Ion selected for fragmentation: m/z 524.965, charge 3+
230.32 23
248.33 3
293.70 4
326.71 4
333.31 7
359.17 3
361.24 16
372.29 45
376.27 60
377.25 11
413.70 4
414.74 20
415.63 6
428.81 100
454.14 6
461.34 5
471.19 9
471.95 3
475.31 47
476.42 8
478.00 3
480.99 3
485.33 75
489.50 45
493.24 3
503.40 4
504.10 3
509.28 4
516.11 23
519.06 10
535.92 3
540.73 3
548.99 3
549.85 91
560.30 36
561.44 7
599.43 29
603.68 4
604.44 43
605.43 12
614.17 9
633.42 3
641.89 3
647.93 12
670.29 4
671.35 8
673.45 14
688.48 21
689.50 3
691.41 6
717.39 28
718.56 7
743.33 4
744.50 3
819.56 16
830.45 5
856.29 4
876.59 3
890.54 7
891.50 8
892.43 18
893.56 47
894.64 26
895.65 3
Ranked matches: {"[+229.1629]-SHC[+57.0215]EILEVK[+229.1629]": 0.99}
Monoisotopic mass: 1571.8747 Da
Matched intensity: 60%
Cleavages seen: 7 of 8
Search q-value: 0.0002
Residues whose order the peaks leave open: S1-H2
Annotated peaks:
376.27	y1
475.31	y2
604.44	y3
717.39	y4
830.45	y5
560.30	y7(2+)
454.14	b2
614.17	b3
743.33	b4
372.29	b4(2+)
856.29	b5
428.81	b5(2+)
485.33	b6(2+)
549.85	b7(2+)
599.43	b8(2+)
519.06	prec-H2O(3+)
377.25	y1+i
476.42	y2+i
605.43	y3+i
718.56	y4+i
744.50	b4+i

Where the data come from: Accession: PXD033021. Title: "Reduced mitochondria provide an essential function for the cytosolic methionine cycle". Sample origin: Paratrimastix pyriformis. The sample: material: cells; tmt channels: differential centrifugation subcellular fractions (LOPIT). The proteins had been digested by trypsin. Spectra from Orbitrap Fusion, fragmentation method CID. Fragment tolerance: 0.5 m/z.